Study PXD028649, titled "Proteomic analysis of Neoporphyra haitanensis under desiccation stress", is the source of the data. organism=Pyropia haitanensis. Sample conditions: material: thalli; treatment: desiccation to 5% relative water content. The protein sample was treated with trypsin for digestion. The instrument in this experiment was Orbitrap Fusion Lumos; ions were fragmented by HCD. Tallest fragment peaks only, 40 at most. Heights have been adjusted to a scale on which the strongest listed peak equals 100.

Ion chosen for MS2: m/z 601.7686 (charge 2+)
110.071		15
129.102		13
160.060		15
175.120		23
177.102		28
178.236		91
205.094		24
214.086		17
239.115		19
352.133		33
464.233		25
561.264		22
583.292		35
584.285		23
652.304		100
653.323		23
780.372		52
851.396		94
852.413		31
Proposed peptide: GFM[+15.9949]AQGGDFTR - almost certain
PTMs: oxidation on M3; Molecular formula: C51H75N15O17S; Calculated monoisotopic mass: 1201.5186 Da; Error: +3.4 ppm; Protein match: Uncharacterized protein (I4F81_010742, A0ACC3CD97); Measured neutral mass: 1201.523 Da; Residues the ladder does not order: G1-F2, G6-T10
Annotated peaks: 652.304 is y6, 851.396 is y8, 780.372 is y7, 352.133 is b3, 177.102 is a2, 205.094 is b2, 175.120 is y1